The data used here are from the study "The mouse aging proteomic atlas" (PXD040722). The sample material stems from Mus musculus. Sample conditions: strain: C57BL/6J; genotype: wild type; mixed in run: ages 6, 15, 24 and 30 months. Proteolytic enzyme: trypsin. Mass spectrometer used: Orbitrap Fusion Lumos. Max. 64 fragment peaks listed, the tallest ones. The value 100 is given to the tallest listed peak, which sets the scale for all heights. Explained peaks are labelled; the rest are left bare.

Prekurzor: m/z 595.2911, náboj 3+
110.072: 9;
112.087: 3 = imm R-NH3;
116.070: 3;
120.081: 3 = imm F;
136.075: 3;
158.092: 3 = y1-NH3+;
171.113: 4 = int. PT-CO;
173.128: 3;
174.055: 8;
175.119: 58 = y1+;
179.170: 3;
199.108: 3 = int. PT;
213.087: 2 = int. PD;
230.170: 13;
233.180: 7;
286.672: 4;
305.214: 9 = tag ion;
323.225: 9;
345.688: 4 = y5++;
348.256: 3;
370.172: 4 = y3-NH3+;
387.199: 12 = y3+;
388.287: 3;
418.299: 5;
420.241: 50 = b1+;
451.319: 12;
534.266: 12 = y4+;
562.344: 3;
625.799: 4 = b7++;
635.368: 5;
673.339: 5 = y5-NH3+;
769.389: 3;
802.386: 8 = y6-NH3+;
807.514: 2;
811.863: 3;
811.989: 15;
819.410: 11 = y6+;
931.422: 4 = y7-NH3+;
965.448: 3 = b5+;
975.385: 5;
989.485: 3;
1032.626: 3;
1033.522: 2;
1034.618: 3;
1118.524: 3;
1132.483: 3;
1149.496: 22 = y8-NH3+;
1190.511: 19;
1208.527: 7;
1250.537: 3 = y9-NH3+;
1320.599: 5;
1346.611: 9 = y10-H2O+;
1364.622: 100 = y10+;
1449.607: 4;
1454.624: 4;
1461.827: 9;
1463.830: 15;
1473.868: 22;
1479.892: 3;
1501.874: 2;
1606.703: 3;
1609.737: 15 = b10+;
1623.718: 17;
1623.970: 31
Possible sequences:
  [+304.2071]-DPTW[+31.9898]EERFPDR (high)
Formula: C72[13C]7H115N19[15N]2O26; Monoisotopic mass: 1782.8498 Da; Mass error: +1.0 ppm; Bonds covered: 6 of 10; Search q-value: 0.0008; Protein's organism: Mus musculus; Order not fixed by the main ion series: P2-E5, P9-D10